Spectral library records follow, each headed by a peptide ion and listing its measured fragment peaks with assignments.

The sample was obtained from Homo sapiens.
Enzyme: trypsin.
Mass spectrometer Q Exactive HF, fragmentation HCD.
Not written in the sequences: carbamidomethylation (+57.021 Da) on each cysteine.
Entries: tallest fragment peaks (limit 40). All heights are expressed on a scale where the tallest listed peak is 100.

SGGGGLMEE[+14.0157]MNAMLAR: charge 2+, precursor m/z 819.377
145.061	6	b2
175.119	18	y1
184.071	4	b3-H2O
199.181	6	?
202.082	5	b3
213.124	4	?
228.135	4	GGL internal
246.156	13	y2
257.160	7	?
259.104	4	b4
261.091	6	ME internal
271.102	7	?
281.087	8	?
298.114	27	b5-H2O
314.181	8	?
316.125	20	b5
327.164	8	?
354.139	9	?
359.239	13	y3
383.204	8	?
384.187	10	?
401.214	36	a6
404.149	4	MEE[+14.0157] internal
411.198	29	b6-H2O
429.209	16	b6
467.225	7	?
490.280	13	y4
532.255	4	?
542.239	7	b7-H2O
561.318	12	y5
675.360	26	y6
806.400	39	y7
873.430	4	?
949.458	62	y8
1060.502	8	?
1061.486	6	?
1078.502	93	y9
1209.541	100	y10
1322.637	14	y11
1379.654	8	y12
Estimated confidence: fairly high